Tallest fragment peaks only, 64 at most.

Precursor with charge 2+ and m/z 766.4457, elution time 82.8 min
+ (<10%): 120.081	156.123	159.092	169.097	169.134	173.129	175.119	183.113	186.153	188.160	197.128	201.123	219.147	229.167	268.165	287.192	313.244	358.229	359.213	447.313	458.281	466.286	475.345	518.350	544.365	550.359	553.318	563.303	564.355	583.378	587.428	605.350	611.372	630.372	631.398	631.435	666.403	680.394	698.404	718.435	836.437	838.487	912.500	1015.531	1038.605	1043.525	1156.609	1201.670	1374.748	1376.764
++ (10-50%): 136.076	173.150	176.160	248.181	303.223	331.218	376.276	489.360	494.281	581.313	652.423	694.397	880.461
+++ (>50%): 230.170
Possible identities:
#1 (tmt)-TYSLADYLK(tmt)	99%
PTMs: a TMT 6/10/11-plex tag on the N-terminus and a TMT 6/10/11-plex tag on K9; Calculated monoisotopic mass: 1530.8699 Da; Precursor error: +4.5 ppm; Intensity explained: 64%; Cleavages seen: 7 of 8; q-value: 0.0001; Source protein: Dipeptidyl peptidase 4 (Dpp4, P28843)
Marked peaks: 376.276 = y1 | 489.360 = y2 | 652.423 = y3 | 838.487 = y5 | 1038.605 = y7 | 1201.670 = y8 | 331.218 = b1 | 494.281 = b2 | 581.313 = b3 | 694.397 = b4 | 880.461 = b6 | 1043.525 = b7 | 1156.609 = b8 | 563.303 = b3-H2O | 303.223 = a1 | 466.286 = a2 | 553.318 = a3 | 666.403 = a4 | 1015.531 = a7 | 173.129 = internal-SL-CO | 183.113 = internal-SL-H2O | 201.123 = internal-SL | 136.076 = immonium Y | 230.170 = cleaved tag

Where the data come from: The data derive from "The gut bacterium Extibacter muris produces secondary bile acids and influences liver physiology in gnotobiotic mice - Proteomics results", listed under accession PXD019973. organism=Mus musculus. Digestion protease: trypsin. Spectra were acquired on Q Exactive HF.